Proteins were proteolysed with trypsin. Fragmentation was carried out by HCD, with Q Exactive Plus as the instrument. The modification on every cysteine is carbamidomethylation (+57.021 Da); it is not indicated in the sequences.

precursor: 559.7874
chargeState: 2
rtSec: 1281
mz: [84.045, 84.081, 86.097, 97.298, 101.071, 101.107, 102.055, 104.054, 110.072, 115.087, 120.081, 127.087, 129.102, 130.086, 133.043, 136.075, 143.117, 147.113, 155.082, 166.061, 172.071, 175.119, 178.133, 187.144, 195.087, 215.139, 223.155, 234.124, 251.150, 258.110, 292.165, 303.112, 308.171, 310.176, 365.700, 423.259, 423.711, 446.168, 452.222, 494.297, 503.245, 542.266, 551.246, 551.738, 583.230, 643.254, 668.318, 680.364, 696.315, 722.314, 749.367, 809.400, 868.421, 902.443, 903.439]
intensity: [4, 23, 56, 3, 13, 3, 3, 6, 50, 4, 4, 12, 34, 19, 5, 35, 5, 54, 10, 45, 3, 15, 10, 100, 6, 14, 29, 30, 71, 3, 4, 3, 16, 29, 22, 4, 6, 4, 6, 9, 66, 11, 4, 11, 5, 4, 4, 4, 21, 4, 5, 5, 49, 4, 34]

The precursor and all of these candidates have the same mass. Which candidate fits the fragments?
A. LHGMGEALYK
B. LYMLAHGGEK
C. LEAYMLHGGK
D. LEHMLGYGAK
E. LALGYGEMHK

A. Ion matches (b and y): 11 for A, 2 for B, 2 for C, 2 for D and 2 for E.

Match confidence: confident
Annotation: 147.113 -> y1, 310.176 -> y2, 423.259 -> y3, 494.297 -> y4, 680.364 -> y6, 868.421 -> y8, 503.245 -> y9^2, 251.150 -> b2, 308.171 -> b3, 696.315 -> b7, 809.400 -> b8, 129.102 -> y1-H2O, 130.086 -> y1-NH3, 292.165 -> y2-H2O, 223.155 -> a2, 668.318 -> a7, 195.087 -> int. HG, 258.110 -> int. GEA, 84.045 -> imm(E-H2O), 84.081 -> imm(K-NH3), 86.097 -> imm(L/I), 101.107 -> imm(K), 102.055 -> imm(E), 104.054 -> imm(M), 110.072 -> imm(H), 136.075 -> imm(Y)